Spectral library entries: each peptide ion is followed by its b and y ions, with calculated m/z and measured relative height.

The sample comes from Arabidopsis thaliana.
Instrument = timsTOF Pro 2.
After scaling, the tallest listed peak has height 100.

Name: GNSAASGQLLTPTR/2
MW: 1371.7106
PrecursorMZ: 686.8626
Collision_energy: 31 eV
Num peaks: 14
259.104 90 b3
373.219 47 y3
401.178 100 b5
474.267 52 y4
587.351 55 y5
700.435 50 y6
786.374 30 b9
828.494 63 y7
885.515 33 y8
899.458 55 b10
972.547 43 y9
1000.506 48 b11
1043.584 15 y10
1114.621 21 y11

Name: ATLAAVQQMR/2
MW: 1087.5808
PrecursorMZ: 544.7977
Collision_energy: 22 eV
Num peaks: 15
286.176 20 b3
306.159 15 y2
357.213 20 b4
428.250 29 b5
434.218 27 y3
527.319 18 b6
562.277 51 y4
655.377 17 b7
661.345 86 y5
732.382 48 y6
783.436 16 b8
803.419 100 y7
914.476 10 b9
916.503 26 y8
1017.551 7 y9

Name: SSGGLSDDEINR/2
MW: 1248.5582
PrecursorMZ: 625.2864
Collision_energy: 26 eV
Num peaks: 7
232.093 82 b3
402.198 44 b5
646.315 17 y5
761.342 100 y6
848.374 62 y7
1018.480 51 y9
1075.501 60 y10

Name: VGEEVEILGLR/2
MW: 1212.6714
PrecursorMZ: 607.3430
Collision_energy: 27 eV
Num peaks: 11
345.224 53 y3
415.182 65 b4
458.309 48 y4
571.393 85 y5
643.293 38 b6
700.435 100 y6
799.504 50 y7
869.461 41 b8
928.546 49 y8
1057.589 65 y9
1114.610 57 y10

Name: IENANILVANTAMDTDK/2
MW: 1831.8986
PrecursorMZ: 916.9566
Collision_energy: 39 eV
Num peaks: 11
542.257 26 b5
655.341 72 b6
768.425 30 b7
781.340 39 y7
867.493 12 b8
938.531 49 b9
966.420 61 y9
1065.488 52 y10
1178.572 100 y11
1291.656 12 y12
1476.736 13 y14

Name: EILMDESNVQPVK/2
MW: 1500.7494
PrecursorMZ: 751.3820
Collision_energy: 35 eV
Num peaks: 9
343.234 97 y3
570.361 72 y5
602.285 75 b5
771.436 83 y7
900.479 82 y8
1015.505 100 y9
1146.546 58 y10
1159.530 66 b10
1259.630 9 y11

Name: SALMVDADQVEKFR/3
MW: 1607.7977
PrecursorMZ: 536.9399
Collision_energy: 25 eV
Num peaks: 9
450.282 70 y3
554.275 28 y9 2+
603.809 50 y10 2+
669.330 100 y11 2+
678.393 53 y5
725.872 7 y12 2+
806.452 50 y6
992.516 66 y8
1107.543 34 y9

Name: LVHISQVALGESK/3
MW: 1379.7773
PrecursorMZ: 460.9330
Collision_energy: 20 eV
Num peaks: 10
234.145 88 y2
350.219 36 b3
420.209 100 y4
463.303 59 b4
533.293 47 y5
550.335 75 b5
604.330 75 y6
678.393 76 b6
777.462 80 b7
1168.632 7 y11